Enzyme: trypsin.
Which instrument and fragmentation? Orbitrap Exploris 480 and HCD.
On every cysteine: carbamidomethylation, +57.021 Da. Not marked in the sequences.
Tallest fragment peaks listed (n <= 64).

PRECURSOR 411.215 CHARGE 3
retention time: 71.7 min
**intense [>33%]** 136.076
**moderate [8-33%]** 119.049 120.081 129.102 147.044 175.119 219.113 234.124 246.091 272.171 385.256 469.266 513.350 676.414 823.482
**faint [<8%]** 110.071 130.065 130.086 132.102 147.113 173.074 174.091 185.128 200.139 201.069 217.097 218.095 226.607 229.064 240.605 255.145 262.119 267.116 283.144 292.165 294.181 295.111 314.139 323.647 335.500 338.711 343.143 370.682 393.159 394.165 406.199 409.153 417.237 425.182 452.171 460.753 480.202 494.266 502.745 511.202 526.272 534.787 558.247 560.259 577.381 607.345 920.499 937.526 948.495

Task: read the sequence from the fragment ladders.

Precursor record: m/z 411.215 | charge 3+ | neutral mass 1230.623 Da.

y series (read from the C-terminus; start 19.018, water plus a proton):
y1 175.119: +156.101 = R
y2 272.171: +97.052 = P
y3 385.256: +113.085 = L/I
y4 513.350: +128.094 = K
y5 676.414: +163.064 = Y
y6 823.482: +147.068 = F
y7 937.526: +114.044 = N
End of the y ladder to MH+: 294.10 = perhaps F + M(+15.99), or M + Y (order unknown)

b series from the N-terminal end, starting value H+ (1.007):
b2 295.111: +294.104 = perhaps F + M(+15.99), or M + Y (order unknown)
b3 409.153: +114.042 = N

Together the steps give [gap 294.104]NFYKLPR, with each open stretch written as its mass. I and L are not distinguished.

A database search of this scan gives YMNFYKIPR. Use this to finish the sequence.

294.104 = YM (calculated 294.104)
Whole peptide: calculated 1230.622 Da, measured 1230.623.

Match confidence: 0.99
Ion assignments: 175.119 -> y1 +R | 272.171 -> y2 +P | 385.256 -> y3 +I | 513.350 -> y4 +K | 676.414 -> y5 +Y | 338.711 -> y5²⁺ | 823.482 -> y6 +F | 937.526 -> y7 +N | 469.266 -> y7²⁺ | 534.787 -> y8²⁺ +M | 295.111 -> b2 +YM | 409.153 -> b3 +N | 255.145 -> y2-NH3 | 920.499 -> y7-NH3 | 460.753 -> y7-NH3²⁺ | 526.272 -> y8-NH3²⁺ | 267.116 -> a2 | 218.095 -> internal MN-CO | 234.124 -> internal NF-CO | 246.091 -> internal MN | 262.119 -> internal NF | 292.165 -> internal YK | 393.159 -> internal MNF | 425.182 -> internal NFY | 120.081 -> immonium F | 136.076 -> immonium Y